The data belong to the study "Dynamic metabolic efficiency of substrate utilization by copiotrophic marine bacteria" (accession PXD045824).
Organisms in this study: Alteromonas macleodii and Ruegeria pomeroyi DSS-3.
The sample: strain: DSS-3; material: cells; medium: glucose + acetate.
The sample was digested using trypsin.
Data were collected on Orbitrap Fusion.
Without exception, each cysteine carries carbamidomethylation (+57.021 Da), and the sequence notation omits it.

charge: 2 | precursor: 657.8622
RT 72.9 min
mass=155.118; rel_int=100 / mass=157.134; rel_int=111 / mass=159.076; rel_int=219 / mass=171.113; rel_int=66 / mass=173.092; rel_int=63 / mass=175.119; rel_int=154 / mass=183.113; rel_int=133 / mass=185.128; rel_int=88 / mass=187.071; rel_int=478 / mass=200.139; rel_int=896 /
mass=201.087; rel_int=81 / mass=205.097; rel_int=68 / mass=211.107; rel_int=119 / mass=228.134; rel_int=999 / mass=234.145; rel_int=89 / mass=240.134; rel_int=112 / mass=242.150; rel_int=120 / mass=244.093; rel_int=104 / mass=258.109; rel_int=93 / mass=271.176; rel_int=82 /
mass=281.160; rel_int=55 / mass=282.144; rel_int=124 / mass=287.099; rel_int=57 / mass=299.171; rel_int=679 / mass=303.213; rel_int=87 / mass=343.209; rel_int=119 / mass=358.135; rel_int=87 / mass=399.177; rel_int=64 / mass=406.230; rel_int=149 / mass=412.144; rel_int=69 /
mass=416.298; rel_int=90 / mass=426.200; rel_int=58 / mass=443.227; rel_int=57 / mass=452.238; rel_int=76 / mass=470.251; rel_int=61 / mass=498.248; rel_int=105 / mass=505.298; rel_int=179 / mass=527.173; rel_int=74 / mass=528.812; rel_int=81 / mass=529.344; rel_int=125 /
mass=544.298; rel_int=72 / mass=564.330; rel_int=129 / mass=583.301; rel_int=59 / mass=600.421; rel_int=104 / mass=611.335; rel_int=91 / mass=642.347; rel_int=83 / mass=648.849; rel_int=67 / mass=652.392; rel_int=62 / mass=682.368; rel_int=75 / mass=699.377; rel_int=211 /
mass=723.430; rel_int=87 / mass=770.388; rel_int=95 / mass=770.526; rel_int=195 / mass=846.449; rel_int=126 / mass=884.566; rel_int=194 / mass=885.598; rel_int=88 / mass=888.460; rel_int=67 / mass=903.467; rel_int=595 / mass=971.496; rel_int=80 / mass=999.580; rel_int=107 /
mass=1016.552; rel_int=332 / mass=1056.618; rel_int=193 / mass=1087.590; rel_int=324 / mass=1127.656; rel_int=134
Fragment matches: [(406.230, "y4"), (505.298, "y5 +V"), (699.377, "y7 +GH"), (846.449, "y8 +F"), (903.467, "y9 +G"), (452.238, "y9²⁺"), (1016.552, "y10 +L"), (1087.590, "y11 +A"), (544.298, "y11²⁺"), (228.134, "b2 +NL"), (299.171, "b3 +A"), (211.107, "b2-NH3"), (281.160, "b3-H2O"), (282.144, "b3-NH3"), (200.139, "a2"), (271.176, "a3"), (157.134, "int(LA-CO)"), (159.076, "int(GT)"), (171.113, "int(LG)"), (185.128, "int(LA)"), (205.097, "int(GF)"), (242.150, "int(ALG)"), (399.177, "int(GFGH)")]
Assignment: NLALGFGHVGTTK (secure, 99%)
Modified residues: none
Chemical formula: C59H95N17O17
Monoisotopic mass: 1313.7092 Da
Precursor error: +0.5 ppm
Cleavages seen: 7 of 12